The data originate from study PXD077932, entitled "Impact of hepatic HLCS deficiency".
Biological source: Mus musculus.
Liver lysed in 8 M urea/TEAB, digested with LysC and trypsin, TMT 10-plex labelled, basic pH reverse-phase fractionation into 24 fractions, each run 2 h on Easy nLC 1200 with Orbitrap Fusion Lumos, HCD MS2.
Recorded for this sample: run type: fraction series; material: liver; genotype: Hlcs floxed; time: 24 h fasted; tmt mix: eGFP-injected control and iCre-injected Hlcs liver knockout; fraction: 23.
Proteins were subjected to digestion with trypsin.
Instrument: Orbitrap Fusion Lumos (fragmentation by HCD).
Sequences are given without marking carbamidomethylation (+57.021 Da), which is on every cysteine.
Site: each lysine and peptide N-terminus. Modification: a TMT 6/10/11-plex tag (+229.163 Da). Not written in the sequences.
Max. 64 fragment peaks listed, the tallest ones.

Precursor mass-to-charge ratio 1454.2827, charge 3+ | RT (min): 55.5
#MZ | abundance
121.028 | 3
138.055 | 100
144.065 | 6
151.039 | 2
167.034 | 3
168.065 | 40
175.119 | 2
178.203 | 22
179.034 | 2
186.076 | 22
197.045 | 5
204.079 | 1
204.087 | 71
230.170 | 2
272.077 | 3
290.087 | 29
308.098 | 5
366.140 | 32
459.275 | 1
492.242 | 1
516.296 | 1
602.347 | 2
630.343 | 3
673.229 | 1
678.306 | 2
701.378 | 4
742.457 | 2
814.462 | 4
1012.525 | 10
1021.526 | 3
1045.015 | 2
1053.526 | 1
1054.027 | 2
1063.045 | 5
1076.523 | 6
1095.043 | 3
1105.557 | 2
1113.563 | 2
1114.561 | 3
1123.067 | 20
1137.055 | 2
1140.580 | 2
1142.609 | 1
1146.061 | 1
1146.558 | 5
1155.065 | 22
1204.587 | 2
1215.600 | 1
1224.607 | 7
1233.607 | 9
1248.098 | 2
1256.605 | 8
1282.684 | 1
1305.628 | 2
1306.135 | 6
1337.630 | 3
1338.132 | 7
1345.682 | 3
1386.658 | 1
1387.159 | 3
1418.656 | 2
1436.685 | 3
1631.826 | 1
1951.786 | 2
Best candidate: GTAGNALM(ox)DGASQLVGEN(HexNAc4Hex7NeuGc1)R with an M+1 precursor
Certainty: 0.90
Modified residues: oxidation on M8 and an N-glycan of composition HexNAc4Hex7NeuGc1 on N18; Elemental formula: C167[13C]4H284N31[15N]O96S; Neutral mass: 4359.826 Da (M+1 peak); Order not shown by the fragments: G1-A3, M8-D9, G10-A11, S12-V15, G16-N18
Fragment annotation: 138.055 [ox HexNAc fragment] | 144.065 [ox HexNAc fragment] | 168.065 [ox HexNAc-2H2O] | 175.119 [y1] | 186.076 [ox HexNAc-H2O] | 204.087 [ox HexNAc] | 230.170 [tag ion] | 290.087 [ox NeuGc-H2O] | 308.098 [ox NeuGc] | 366.140 [ox HexHexNAc] | 459.275 [b3] | 516.296 [b4] | 602.347 [a5] | 630.343 [b5] | 701.378 [b6] | 814.462 [b7] | 1012.525 [y10-H2O] | 1053.526 [Y0^2] | 1054.027 [Y0^2 iso1] | 1076.523 [b9] | 1140.580 [b11-CH4SO] | 1155.065 [Y1^2] | 1204.587 [b11] | 1256.605 [Y2^2] | 1337.630 [Y3^2] | 1338.132 [Y3^2 iso1] | 1418.656 [Y4^2] | 1631.826 [b15]